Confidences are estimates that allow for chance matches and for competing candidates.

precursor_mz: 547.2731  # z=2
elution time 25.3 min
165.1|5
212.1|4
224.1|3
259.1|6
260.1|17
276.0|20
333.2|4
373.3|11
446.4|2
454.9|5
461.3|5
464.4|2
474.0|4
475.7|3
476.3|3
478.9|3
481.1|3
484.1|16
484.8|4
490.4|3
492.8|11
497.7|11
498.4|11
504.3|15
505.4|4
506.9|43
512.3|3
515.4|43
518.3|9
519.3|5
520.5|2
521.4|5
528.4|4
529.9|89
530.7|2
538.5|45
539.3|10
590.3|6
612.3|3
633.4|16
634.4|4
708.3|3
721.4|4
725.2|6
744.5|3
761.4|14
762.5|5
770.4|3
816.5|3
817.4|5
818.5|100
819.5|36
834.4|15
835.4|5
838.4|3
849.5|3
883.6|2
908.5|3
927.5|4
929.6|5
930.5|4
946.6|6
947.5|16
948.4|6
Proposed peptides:
- M(+15.99)QGQEMILK (0.99)
Precursor error: +0.8 ppm | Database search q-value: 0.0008 | Stretches of unproven order: none
Peaks accounted for:
260.1  y2
373.3  y3
504.3  y4
633.4  y5
761.4  y6
818.5  y7
946.6  y8
276.0  b2
333.2  b3
461.3  b4
590.3  b5
721.4  b6
834.4  b7
947.5  b8
744.5  y6-17
259.1  b2-17
817.4  b7-17
538.5  prec-18^2+
505.4  y4 isotope
634.4  y5 isotope
762.5  y6 isotope
819.5  y7 isotope
835.4  b7 isotope
948.4  b8 isotope

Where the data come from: Experimental condition: run type: fraction series; organism: Methanosaeta and Candidatus Velamenicoccus archaeovorus (enrichment culture); material: cells; medium: methanogenic medium with limonene as carbon source; fraction: gel slice 10. Cleaved with trypsin. The peptide ions were fragmented by CID; the mass spectrometer was LTQ Orbitrap Velos. Fragment m/z values are accurate only to about 0.5.